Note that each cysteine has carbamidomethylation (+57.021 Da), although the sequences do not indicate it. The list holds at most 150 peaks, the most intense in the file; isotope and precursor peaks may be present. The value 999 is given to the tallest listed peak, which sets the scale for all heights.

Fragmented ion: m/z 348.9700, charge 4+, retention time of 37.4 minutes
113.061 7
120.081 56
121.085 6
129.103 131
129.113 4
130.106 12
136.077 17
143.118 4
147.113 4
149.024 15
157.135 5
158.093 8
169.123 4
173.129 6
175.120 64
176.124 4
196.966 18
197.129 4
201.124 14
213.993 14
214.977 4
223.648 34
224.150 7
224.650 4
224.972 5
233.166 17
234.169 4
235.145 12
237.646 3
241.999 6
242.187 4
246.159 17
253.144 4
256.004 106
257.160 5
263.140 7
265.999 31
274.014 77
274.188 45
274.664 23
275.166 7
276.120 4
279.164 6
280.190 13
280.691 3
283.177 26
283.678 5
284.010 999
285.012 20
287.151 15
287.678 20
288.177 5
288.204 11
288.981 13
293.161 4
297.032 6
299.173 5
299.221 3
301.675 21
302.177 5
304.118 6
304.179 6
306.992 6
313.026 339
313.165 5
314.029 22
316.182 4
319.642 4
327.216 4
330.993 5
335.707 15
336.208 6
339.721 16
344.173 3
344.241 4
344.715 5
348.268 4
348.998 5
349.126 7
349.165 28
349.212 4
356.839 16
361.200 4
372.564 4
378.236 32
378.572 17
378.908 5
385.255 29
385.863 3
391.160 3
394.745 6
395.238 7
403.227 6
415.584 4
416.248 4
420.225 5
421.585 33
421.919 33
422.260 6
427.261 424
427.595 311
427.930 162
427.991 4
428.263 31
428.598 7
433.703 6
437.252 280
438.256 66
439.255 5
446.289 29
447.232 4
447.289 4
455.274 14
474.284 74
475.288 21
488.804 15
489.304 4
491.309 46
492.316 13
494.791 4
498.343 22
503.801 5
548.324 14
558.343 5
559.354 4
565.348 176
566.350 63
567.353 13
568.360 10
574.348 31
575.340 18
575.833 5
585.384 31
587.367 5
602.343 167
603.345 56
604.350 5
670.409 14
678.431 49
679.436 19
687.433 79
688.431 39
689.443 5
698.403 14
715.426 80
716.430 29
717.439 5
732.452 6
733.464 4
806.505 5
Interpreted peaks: 175.120 (y1+ +R); 274.188 (y2+ +V); 437.252 (y3+ +Y); 565.348 (y4+ +K); 283.177 (y4++); 678.431 (y5+ +I); 339.721 (y5++); 488.804 (y8++ +GLQ); 378.236 (y9+++ +R); 427.261 (y10+++ +F); 474.284 (b4+); 237.646 (b4++); 587.367 (b5+ +L); 715.426 (b6+ +Q); 158.093 (y1-NH3+); 257.160 (y2-NH3+); 420.225 (y3-NH3+); 548.324 (y4-NH3+); 274.664 (y4-NH3++); 395.238 (y6-NH3++); 558.343 (y9-NH3++); 698.403 (b6-NH3+); 233.166 (a2+); 446.289 (a4+); 687.433 (a6+); 344.715 (prec-NH3++++); 299.173 (int(GLQ)); 327.216 (int(RGL)); 361.200 (int(FRG)); 455.274 (int(RGLQ)); 120.081 (imm(F)); 129.113 (imm(R)); 136.077 (imm(Y)); 121.085 (imm(F) iso1); 176.124 (y1+ iso1); 234.169 (a2+ iso1); 275.166 (y4-NH3++ iso1); 283.678 (y4++ iso1); 378.572 (y9+++ iso1); 378.908 (y9+++ iso2); 427.595 (y10+++ iso1); 427.930 (y10+++ iso2); 428.263 (y10+++ iso3); 438.256 (y3+ iso1); 439.255 (y3+ iso2); 447.289 (a4+ iso1); 475.288 (b4+ iso1); 489.304 (y8++ iso1); 566.350 (y4+ iso1); 567.353 (y4+ iso2); 568.360 (y4+ iso3); 679.436 (y5+ iso1); 688.431 (a6+ iso1); 716.430 (b6+ iso1); 717.439 (b6+ iso2)
Likeliest peptide: LFRGLQIKYVR
Reliability: 0.95
Modifications: none
Monoisotopic mass: 1391.8401 Da
Bond coverage: 10 of 10
Taxon: Homo sapiens
Order not shown by the fragments: none

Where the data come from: Sample: Homo sapiens. The proteins had been digested by trypsin. Fragmentation mode: HCD.